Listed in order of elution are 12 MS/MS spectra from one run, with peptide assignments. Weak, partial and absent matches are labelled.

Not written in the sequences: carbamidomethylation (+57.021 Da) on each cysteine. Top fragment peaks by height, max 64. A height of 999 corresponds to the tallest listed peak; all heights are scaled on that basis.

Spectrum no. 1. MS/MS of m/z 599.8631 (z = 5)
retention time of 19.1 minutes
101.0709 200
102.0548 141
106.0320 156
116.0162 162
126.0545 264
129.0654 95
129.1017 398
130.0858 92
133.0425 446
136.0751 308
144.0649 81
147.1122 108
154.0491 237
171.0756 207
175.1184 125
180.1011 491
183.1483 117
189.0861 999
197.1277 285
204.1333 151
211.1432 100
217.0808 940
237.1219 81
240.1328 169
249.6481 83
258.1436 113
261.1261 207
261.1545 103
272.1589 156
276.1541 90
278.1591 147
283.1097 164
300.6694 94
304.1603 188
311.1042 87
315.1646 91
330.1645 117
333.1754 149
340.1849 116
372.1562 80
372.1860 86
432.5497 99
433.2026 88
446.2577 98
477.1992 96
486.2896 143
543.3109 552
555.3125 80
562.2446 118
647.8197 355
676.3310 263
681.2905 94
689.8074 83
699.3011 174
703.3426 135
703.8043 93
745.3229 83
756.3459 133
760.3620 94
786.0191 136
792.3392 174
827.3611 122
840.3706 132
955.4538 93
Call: SEIM[Oxidation]YTDEKQDQCGPLEKQHEEER
Match confidence: very strong, 99%
Mass error: -6.0 ppm; Bond coverage: 14 of 23; Residues the ladder does not order: S1-E2, T6-Q12, P15-E17
Ions assigned: [(101.0709, "imm. Q"), (102.0548, "imm. E"), (133.0425, "imm. C(cam)"), (136.0751, "imm. Y"), (175.1184, "y1"), (189.0861, "a2"), (217.0808, "b2"), (304.1603, "y2"), (330.1645, "b3"), (340.1849, "internal PLE"), (372.1860, "internal KQD"), (433.2026, "y3"), (477.1992, "b4"), (562.2446, "y4"), (647.8197, "y10++"), (676.3310, "y11++"), (681.2905, "y5-H2O"), (699.3011, "y5"), (756.3459, "y12++"), (786.0191, "y19+++"), (792.3392, "b7-CH4SO"), (827.3611, "y6"), (840.3706, "y20+++"), (955.4538, "y7")]

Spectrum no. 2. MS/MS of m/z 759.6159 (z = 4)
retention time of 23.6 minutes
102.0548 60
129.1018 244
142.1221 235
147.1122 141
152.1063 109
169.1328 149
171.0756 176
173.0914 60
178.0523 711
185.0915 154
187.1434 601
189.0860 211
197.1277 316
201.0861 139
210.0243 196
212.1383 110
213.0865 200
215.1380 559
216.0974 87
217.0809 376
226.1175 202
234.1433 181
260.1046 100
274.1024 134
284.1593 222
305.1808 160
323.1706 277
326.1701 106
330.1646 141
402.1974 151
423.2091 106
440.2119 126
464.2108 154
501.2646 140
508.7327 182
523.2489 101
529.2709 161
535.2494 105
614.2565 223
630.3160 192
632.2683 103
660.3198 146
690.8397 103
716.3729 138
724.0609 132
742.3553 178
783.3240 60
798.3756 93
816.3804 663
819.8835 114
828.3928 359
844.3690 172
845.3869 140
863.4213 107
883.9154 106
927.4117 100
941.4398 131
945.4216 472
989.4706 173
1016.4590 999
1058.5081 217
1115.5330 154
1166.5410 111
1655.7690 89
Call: LTSGPSSGNKEPPQPDLNTVAEGETSHASK
Match confidence: strong, 90%
Mass error: -4.4 ppm; Bond coverage: 11 of 29; Residues the ladder does not order: L1-T2, S3-E11, P12-Q14, P15-T19, G23-T25, S26-H27
Ions assigned: [(102.0548, "imm. E"), (129.1018, "y1-H2O"), (147.1122, "y1"), (171.0756, "internal TS-H2O"), (173.0914, "internal AE-CO"), (185.0915, "internal PS"), (187.1434, "a2"), (189.0860, "internal TS"), (197.1277, "b2-H2O"), (201.0861, "internal AE"), (213.0865, "internal PD"), (215.1380, "b2"), (216.0974, "internal NT"), (226.1175, "internal PQ"), (234.1433, "y2"), (284.1593, "b3-H2O"), (305.1808, "y3"), (323.1706, "internal PPQ"), (326.1701, "internal PDL"), (440.2119, "internal PDLN"), (464.2108, "y9-H2O++"), (508.7327, "y10++"), (529.2709, "y5"), (535.2494, "internal PPQPD"), (690.8397, "b14++"), (798.3756, "y8-H2O"), (816.3804, "y8"), (819.8835, "y16-NH3++"), (828.3928, "y16++"), (883.9154, "y17-NH3++"), (927.4117, "y9-H2O"), (945.4216, "y9"), (989.4706, "y19++"), (1016.4590, "y10"), (1058.5081, "b11"), (1115.5330, "y11"), (1166.5410, "y22-NH3++"), (1655.7690, "y16")]

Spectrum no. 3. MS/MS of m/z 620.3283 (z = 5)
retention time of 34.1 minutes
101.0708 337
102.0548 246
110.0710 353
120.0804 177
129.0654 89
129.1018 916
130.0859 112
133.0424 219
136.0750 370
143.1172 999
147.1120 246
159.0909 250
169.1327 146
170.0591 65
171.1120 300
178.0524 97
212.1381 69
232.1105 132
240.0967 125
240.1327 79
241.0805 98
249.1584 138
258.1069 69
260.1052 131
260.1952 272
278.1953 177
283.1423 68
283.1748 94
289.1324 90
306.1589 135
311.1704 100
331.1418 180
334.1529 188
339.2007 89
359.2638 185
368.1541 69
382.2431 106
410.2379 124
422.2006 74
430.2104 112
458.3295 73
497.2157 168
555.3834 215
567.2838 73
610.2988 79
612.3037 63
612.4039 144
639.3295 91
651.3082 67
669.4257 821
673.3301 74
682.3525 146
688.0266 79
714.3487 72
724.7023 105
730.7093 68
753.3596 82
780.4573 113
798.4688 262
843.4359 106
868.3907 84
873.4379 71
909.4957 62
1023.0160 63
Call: AVCVLKGDGPVHGVIHFEQQQEGGPVVLK
Match confidence: very strong, 99%
Mass error: -4.1 ppm; Bond coverage: 14 of 28; Residues the ladder does not order: A1-V2, L5-D8, G9-E18
Ions assigned: [(101.0708, "imm. Q"), (102.0548, "imm. E"), (110.0710, "imm. H"), (120.0804, "imm. F"), (129.1018, "y1-H2O"), (130.0859, "y1-NH3"), (133.0424, "imm. C(cam)"), (143.1172, "a2"), (147.1120, "y1"), (171.1120, "b2"), (232.1105, "internal VC-CO"), (240.0967, "internal EQ-H2O"), (258.1069, "internal EQ"), (260.1052, "internal VC"), (260.1952, "y2"), (278.1953, "y5++"), (311.1704, "internal GGPV"), (331.1418, "b3"), (359.2638, "y3"), (430.2104, "b4"), (458.3295, "y4"), (555.3834, "y5"), (612.4039, "y6"), (639.3295, "b18+++"), (669.4257, "y7"), (724.7023, "b20+++"), (780.4573, "y8-H2O"), (798.4688, "y8"), (843.4359, "b8"), (909.4957, "y9-NH3")]

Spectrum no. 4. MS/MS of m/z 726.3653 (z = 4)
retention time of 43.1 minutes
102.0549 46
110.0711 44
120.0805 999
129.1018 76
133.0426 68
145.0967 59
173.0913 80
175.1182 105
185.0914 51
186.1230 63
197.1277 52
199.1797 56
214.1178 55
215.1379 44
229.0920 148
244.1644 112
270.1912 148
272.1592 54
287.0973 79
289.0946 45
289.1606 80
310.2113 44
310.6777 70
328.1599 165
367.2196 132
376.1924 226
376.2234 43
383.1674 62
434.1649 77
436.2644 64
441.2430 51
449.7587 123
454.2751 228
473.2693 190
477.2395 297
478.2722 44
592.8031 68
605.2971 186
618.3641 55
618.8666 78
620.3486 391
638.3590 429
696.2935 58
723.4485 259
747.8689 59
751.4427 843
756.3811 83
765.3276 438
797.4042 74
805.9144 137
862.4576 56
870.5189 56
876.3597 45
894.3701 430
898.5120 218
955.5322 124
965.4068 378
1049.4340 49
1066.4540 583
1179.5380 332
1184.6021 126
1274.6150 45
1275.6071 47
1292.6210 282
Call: RLPSPSLFGNDVNNVLLTAECQTSNR
Match confidence: very strong, 99%
Mass error: -2.8 ppm; Bond coverage: 19 of 25; Residues the ladder does not order: R1-L2, P3-S4, P5-S6, N10-D11, V12-N14
Ions assigned: [(102.0549, "imm. E"), (120.0805, "imm. F"), (133.0426, "imm. C(cam)"), (145.0967, "internal TA-CO"), (173.0913, "internal TA"), (175.1182, "y1"), (185.0914, "internal PS"), (186.1230, "internal VN-CO"), (197.1277, "internal LT-H2O"), (214.1178, "internal VN"), (215.1379, "internal LT"), (229.0920, "internal NN"), (270.1912, "b2"), (287.0973, "internal GND"), (289.0946, "internal CQ"), (289.1606, "y2"), (310.6777, "b6-H2O++"), (328.1599, "internal VNN"), (367.2196, "b7-H2O++"), (376.1924, "y3"), (376.2234, "b7++"), (383.1674, "y6++"), (434.1649, "internal FGND"), (436.2644, "b4-H2O"), (441.2430, "b8-NH3++"), (449.7587, "b8++"), (454.2751, "b4"), (477.2395, "y4"), (478.2722, "b9++"), (592.8031, "b11++"), (605.2971, "y5"), (620.3486, "b6-H2O"), (638.3590, "b6"), (723.4485, "a7"), (747.8689, "b14-NH3++"), (751.4427, "b7"), (756.3811, "b14++"), (765.3276, "y6"), (797.4042, "b15-NH3++"), (805.9144, "b15++"), (862.4576, "b16++"), (870.5189, "a8"), (876.3597, "y7-H2O"), (894.3701, "y7"), (898.5120, "b8"), (955.5322, "b9"), (965.4068, "y8"), (1049.4340, "y9-NH3"), (1066.4540, "y9"), (1179.5380, "y10"), (1184.6021, "b11"), (1274.6150, "y11-H2O"), (1292.6210, "y11")]

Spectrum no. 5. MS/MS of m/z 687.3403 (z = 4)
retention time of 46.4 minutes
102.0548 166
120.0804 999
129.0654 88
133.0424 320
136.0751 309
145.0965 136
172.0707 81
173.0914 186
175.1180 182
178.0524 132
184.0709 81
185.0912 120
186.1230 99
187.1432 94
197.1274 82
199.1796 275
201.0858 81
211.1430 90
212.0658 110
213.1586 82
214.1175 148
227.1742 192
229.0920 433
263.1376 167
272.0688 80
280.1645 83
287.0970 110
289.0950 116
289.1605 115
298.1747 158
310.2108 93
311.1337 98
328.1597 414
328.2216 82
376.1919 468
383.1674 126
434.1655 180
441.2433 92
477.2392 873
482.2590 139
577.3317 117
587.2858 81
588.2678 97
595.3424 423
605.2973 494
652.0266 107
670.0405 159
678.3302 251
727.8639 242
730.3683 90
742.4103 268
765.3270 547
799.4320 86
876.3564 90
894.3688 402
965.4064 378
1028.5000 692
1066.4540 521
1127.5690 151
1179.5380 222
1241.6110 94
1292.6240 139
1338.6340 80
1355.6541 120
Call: LPSPSLFGNDVNNVLLTAECQTSNR
Match confidence: very strong, 98%
Mass error: -2.6 ppm; Bond coverage: 21 of 24; Residues the ladder does not order: L1-P2, P4-S5, N9-D10
Ions assigned: [(102.0548, "imm. E"), (120.0804, "imm. F"), (133.0424, "imm. C(cam)"), (145.0965, "internal TA-CO"), (172.0707, "internal GN"), (173.0914, "internal TA"), (175.1180, "y1"), (185.0912, "internal PS"), (186.1230, "internal VN-CO"), (199.1796, "internal LL-CO"), (201.0858, "internal AE"), (211.1430, "b2"), (213.1586, "internal VL"), (214.1175, "internal VN"), (227.1742, "internal LL"), (229.0920, "internal NN"), (280.1645, "b3-H2O"), (287.0970, "internal GND"), (289.0950, "internal CQ"), (289.1605, "y2"), (298.1747, "b3"), (310.2108, "internal LLT-H2O"), (328.1597, "internal VNN"), (328.2216, "internal LLT"), (376.1919, "y3"), (383.1674, "y6++"), (434.1655, "internal FGND"), (441.2433, "internal NNVL"), (477.2392, "y4"), (482.2590, "b5"), (577.3317, "b6-H2O"), (587.2858, "y5-H2O"), (588.2678, "y5-NH3"), (595.3424, "b6"), (605.2973, "y5"), (742.4103, "b7"), (765.3270, "y6"), (799.4320, "b8"), (876.3564, "y7-H2O"), (894.3688, "y7"), (965.4064, "y8"), (1028.5000, "b10"), (1066.4540, "y9"), (1127.5690, "b11"), (1179.5380, "y10"), (1241.6110, "b12"), (1292.6240, "y11"), (1338.6340, "b13-NH3"), (1355.6541, "b13")]

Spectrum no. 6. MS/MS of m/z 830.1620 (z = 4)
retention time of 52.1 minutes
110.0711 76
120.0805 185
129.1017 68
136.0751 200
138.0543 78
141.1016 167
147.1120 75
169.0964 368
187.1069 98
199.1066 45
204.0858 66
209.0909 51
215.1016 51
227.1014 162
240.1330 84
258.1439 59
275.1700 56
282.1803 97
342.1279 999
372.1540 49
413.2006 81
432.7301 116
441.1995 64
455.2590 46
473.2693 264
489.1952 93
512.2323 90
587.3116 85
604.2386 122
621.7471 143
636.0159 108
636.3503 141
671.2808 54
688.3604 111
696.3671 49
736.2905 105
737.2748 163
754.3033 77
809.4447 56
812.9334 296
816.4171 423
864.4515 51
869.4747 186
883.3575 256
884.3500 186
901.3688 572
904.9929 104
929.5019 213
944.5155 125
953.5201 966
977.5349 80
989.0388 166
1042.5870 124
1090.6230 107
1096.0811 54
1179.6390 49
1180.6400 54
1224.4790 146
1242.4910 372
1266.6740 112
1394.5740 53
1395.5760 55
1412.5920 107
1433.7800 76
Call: QPYSYDFPEDVAPALGTSLSHLLGATNPTQK
Match confidence: very strong, 99%
Mass error: -1.9 ppm; Bond coverage: 19 of 30; Residues the ladder does not order: Q1-D6, P8-E9, G16-L19, G24-A25, P28-T29
Ions assigned: [(110.0711, "imm. H"), (120.0805, "imm. F"), (129.1017, "y1-H2O"), (136.0751, "imm. Y"), (141.1016, "internal AP-CO"), (147.1120, "y1"), (169.0964, "internal AP"), (187.1069, "internal DV-CO"), (199.1066, "internal PT"), (209.0909, "b2-NH3"), (215.1016, "internal DV"), (227.1014, "internal PE"), (240.1330, "internal APA"), (258.1439, "y2-NH3"), (275.1700, "y2"), (282.1803, "internal PAL"), (342.1279, "internal PED"), (372.1540, "b3-NH3"), (441.1995, "internal PEDV"), (455.2590, "y4-H2O"), (473.2693, "y4"), (489.1952, "internal DFPE"), (512.2323, "internal PEDVA"), (587.3116, "y5"), (636.0159, "y19+++"), (636.3503, "y19+++ 13C"), (688.3604, "y6"), (736.2905, "b6-H2O"), (737.2748, "b6-NH3"), (754.3033, "b6"), (812.9334, "y16++"), (816.4171, "y8"), (869.4747, "y17++"), (883.3575, "b7-H2O"), (884.3500, "b7-NH3"), (901.3688, "b7"), (904.9929, "y18++"), (929.5019, "y9"), (944.5155, "y19-H2O++"), (953.5201, "y19++"), (989.0388, "y20++"), (1042.5870, "y10"), (1096.0811, "y22++"), (1179.6390, "y11"), (1180.6400, "y11 13C"), (1224.4790, "b10-H2O"), (1242.4910, "b10"), (1266.6740, "y12"), (1394.5740, "b12-H2O"), (1395.5760, "b12-NH3"), (1412.5920, "b12")]

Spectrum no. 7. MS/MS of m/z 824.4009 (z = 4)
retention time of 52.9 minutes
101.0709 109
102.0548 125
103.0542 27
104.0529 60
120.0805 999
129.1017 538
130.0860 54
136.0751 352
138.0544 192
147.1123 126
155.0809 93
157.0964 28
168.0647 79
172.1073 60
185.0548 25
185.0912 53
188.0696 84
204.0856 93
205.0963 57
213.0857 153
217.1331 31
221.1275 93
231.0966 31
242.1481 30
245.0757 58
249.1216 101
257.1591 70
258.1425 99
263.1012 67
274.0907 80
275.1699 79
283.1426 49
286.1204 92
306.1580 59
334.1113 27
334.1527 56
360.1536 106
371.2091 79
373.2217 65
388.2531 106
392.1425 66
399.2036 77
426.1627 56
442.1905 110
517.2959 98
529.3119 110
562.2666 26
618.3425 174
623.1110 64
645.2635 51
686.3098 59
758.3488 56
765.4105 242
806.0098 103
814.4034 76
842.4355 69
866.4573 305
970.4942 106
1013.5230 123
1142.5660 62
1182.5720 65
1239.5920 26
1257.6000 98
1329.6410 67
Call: GVKPFPSEQPDFPGMIYFDEFTFTELQK
Match confidence: very strong, 99%
Mass error: +3.5 ppm; Bond coverage: 16 of 27; Residues the ladder does not order: G1-V2, K3-F5, P6-E8, P10-D11, P13-F18
Ions assigned: [(101.0709, "imm. Q"), (102.0548, "imm. E"), (104.0529, "imm. M"), (120.0805, "imm. F"), (129.1017, "a2"), (130.0860, "y1-NH3"), (136.0751, "imm. Y"), (147.1123, "y1"), (155.0809, "internal PG"), (157.0964, "b2"), (185.0912, "internal PS"), (213.0857, "internal PD"), (221.1275, "internal FT-CO"), (231.0966, "internal TE"), (242.1481, "internal LQ"), (245.0757, "internal DE"), (249.1216, "internal FT"), (257.1591, "y2-H2O"), (258.1425, "y2-NH3"), (263.1012, "internal DF"), (275.1699, "y2"), (286.1204, "internal PGM"), (360.1536, "internal PDF"), (373.2217, "internal KPF"), (388.2531, "y3"), (392.1425, "internal FDE"), (399.2036, "internal PGMI"), (426.1627, "internal YFD"), (442.1905, "internal PSEQ"), (517.2959, "y4"), (529.3119, "b5"), (562.2666, "internal PGMIY"), (618.3425, "y5"), (645.2635, "internal PDFPGM"), (686.3098, "internal PFPSEQ"), (765.4105, "y6"), (842.4355, "b8"), (866.4573, "y7"), (970.4942, "b9"), (1013.5230, "y8"), (1142.5660, "y9"), (1182.5720, "b11"), (1239.5920, "y10-H2O"), (1257.6000, "y10"), (1329.6410, "b12")]

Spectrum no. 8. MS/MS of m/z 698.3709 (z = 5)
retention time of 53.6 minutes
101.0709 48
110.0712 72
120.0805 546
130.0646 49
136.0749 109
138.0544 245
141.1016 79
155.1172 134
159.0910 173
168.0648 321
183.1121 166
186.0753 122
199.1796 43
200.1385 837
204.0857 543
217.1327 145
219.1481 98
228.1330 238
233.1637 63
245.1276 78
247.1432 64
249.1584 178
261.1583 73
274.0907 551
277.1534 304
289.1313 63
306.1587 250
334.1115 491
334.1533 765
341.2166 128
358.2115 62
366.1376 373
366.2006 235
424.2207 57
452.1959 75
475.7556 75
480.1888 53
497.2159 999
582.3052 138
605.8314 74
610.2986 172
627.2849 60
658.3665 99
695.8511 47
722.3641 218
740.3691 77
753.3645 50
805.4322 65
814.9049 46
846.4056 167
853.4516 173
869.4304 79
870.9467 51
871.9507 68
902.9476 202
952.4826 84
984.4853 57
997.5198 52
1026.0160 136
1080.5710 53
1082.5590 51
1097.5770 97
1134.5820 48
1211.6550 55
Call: NLLIFHVDQPFLFVLWDQQHKFPVFM[Oxidation]GR
Match confidence: very strong, 99%
Mass error: +3.4 ppm; Bond coverage: 14 of 27; Residues the ladder does not order: N1-L2, I4-Q9, P10-F11, P23-R28
Ions assigned: [(101.0709, "imm. Q"), (110.0712, "imm. H"), (120.0805, "imm. F"), (159.0910, "imm. W"), (200.1385, "a2"), (228.1330, "b2"), (341.2166, "b3"), (358.2115, "internal PFL"), (658.3665, "y6-CH4SO"), (695.8511, "y11++"), (722.3641, "y6"), (753.3645, "y12++"), (805.4322, "y7-CH4SO"), (846.4056, "y13++"), (869.4304, "y7"), (870.9467, "y14-CH4SO++"), (902.9476, "y14++"), (952.4826, "y15++"), (997.5198, "y8"), (1026.0160, "y16++"), (1080.5710, "b9"), (1082.5590, "y17++"), (1134.5820, "y9")]

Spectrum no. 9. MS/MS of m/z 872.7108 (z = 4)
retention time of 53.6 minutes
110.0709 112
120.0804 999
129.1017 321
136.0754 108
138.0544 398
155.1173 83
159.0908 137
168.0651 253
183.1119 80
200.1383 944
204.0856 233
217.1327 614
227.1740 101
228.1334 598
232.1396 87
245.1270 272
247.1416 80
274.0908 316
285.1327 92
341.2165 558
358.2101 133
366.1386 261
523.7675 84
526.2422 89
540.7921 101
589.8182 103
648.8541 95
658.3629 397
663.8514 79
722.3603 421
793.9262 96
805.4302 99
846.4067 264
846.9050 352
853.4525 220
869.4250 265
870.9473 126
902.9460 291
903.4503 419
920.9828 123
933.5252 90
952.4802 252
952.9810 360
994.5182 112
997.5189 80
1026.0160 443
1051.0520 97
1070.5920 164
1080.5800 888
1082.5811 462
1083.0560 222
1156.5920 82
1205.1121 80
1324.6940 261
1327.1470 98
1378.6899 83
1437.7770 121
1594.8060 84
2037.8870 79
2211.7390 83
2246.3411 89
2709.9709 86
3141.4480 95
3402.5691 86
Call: NLLIFHVDQPFLFVLWDQQHKFPVFM[Oxidation]GR
Match confidence: strong, 90%
Mass error: +2.2 ppm; Bond coverage: 13 of 27; Residues the ladder does not order: N1-L2, I4-Q9, P10-F11, W16-H20, P23-V24, F25-M26, G27-R28
Ions assigned: [(110.0709, "imm. H"), (120.0804, "imm. F"), (159.0908, "imm. W"), (200.1383, "a2"), (217.1327, "internal PF-CO"), (227.1740, "internal LL"), (228.1334, "b2"), (232.1396, "y2"), (245.1270, "internal PF"), (247.1416, "internal FV"), (285.1327, "internal FH"), (341.2165, "b3"), (358.2101, "internal PFL"), (526.2422, "y4"), (540.7921, "b9++"), (658.3629, "y6-CH4SO"), (722.3603, "y6"), (805.4302, "y7-CH4SO"), (846.4067, "y13++"), (846.9050, "y13++ 13C"), (869.4250, "y7"), (870.9473, "y14-CH4SO++"), (902.9460, "y14++"), (903.4503, "y14++ 13C"), (933.5252, "y8-CH4SO"), (952.4802, "y15++"), (952.9810, "y15++ 13C"), (997.5189, "y8"), (1026.0160, "y16++"), (1080.5800, "b9"), (1324.6940, "b11"), (1437.7770, "b12")]

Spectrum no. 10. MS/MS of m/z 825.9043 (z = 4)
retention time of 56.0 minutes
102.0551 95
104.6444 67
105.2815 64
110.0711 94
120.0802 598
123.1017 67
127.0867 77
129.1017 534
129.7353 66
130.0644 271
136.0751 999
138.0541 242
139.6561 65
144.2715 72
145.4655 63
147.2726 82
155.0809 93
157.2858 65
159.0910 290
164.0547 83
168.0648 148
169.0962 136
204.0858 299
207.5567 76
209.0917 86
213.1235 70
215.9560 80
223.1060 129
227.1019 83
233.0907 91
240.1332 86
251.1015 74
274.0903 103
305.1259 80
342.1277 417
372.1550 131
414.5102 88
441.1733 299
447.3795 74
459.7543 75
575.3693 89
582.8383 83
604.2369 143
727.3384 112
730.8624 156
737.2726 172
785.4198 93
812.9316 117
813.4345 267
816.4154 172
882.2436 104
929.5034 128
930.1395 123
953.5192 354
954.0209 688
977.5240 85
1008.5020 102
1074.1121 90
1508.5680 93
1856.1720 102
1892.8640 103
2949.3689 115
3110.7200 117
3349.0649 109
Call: [Gln->pyro-Glu]-QPYSYDFPEDVAPALGTSLSHLLGATNPTQK
Match confidence: weak, 60%
Ions assigned: [(102.0551, "imm. E"), (110.0711, "imm. H"), (120.0802, "imm. F"), (129.1017, "y1-H2O"), (136.0751, "imm. Y"), (209.0917, "b2"), (240.1332, "internal APA"), (342.1277, "internal PED"), (372.1550, "b3"), (441.1733, "b4-H2O"), (604.2369, "b5-H2O"), (737.2726, "b6"), (812.9316, "y16++"), (816.4154, "y8"), (929.5034, "y9"), (953.5192, "y19++"), (954.0209, "y19++ 13C")]

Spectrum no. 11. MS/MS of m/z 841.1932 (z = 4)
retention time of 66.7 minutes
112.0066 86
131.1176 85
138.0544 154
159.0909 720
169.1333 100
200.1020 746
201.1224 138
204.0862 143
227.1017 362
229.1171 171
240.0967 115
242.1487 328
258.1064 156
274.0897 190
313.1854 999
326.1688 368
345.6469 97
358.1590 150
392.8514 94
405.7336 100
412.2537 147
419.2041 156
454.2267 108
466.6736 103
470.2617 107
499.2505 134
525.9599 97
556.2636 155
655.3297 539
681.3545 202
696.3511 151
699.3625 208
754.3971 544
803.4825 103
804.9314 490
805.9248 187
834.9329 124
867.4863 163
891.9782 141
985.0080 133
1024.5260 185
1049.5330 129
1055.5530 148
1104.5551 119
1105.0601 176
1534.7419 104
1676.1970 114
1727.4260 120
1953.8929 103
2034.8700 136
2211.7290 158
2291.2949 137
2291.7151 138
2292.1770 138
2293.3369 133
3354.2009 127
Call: VEQQLTPEVLQEWLDELTETLLVVHM[Oxidation]PR
Match confidence: strong, 90%
Mass error: +4.8 ppm; Bond coverage: 9 of 27; Residues the ladder does not order: V1-E2, Q3-T6, P7-V9, L10-L14, D15-L21, M26-R28
Ions assigned: [(159.0909, "imm. W"), (201.1224, "a2"), (229.1171, "b2"), (326.1688, "internal PEV"), (358.1590, "internal LDE"), (419.2041, "y3"), (470.2617, "internal EVLQ"), (499.2505, "internal EQQL"), (556.2636, "y4"), (655.3297, "y5"), (681.3545, "b6-H2O"), (696.3511, "internal PEVLQE"), (699.3625, "b6"), (754.3971, "y6"), (803.4825, "y7-CH4SO"), (834.9329, "y14++"), (867.4863, "y7"), (1024.5260, "b9"), (1104.5551, "y18-NH3++"), (1105.0601, "y18-NH3++ 13C")]

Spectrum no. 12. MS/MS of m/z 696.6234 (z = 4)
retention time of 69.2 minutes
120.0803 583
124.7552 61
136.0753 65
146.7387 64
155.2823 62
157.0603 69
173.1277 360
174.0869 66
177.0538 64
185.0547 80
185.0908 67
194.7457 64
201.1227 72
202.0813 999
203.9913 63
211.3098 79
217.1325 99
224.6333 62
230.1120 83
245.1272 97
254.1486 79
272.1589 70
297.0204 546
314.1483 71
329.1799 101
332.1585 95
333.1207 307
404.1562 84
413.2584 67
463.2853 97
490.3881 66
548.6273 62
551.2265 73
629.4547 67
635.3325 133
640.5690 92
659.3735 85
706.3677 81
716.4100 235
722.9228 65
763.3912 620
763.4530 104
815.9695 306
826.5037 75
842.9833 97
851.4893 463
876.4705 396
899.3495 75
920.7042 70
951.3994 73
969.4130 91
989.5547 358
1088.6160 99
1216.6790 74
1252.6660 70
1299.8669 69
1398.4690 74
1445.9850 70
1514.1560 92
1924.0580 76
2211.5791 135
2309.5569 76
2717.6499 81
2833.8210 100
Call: SNMAFSPFSIASLLTQVLLGAGDSTKK
Match confidence: very strong, 99%
Mass error: +2.5 ppm; Bond coverage: 16 of 26; Residues the ladder does not order: S1-N2, S6-S9, S12-L14, G22-D23, S24-K27
Ions assigned: [(120.0803, "imm. F"), (173.1277, "internal SI-CO"), (174.0869, "a2"), (185.0547, "b2-NH3"), (185.0908, "internal SP"), (201.1227, "internal SI"), (202.0813, "b2"), (217.1325, "internal PF-CO"), (230.1120, "internal TQ"), (245.1272, "internal PF"), (254.1486, "internal SIA-H2O"), (272.1589, "internal SIA"), (314.1483, "internal FSP-H2O"), (329.1799, "internal TQV"), (332.1585, "internal FSP"), (333.1207, "b3"), (404.1562, "b4"), (463.2853, "y4"), (551.2265, "b5"), (635.3325, "y6"), (659.3735, "y13++"), (706.3677, "y7"), (763.3912, "y8"), (763.4530, "y15-H2O++"), (815.9695, "y16++"), (842.9833, "y17-NH3++"), (851.4893, "y17++"), (876.4705, "y9"), (951.3994, "b9-H2O"), (969.4130, "b9"), (989.5547, "y10"), (1088.6160, "y11"), (1216.6790, "y12")]

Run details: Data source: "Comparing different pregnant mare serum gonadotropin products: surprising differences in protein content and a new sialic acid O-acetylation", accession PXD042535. The sample was obtained from Equus caballus. The study compares the protein composition and the site-specific N-glycosylation of four commercial pregnant mare serum gonadotropin (equine chorionic gonadotropin) products by proteomics. Each product is one run, analysed for protein identification and glycopeptides. The sample: material: pregnant mare serum gonadotropin product; product: company B. Digestion enzyme: trypsin. Instrument for these spectra: Q Exactive.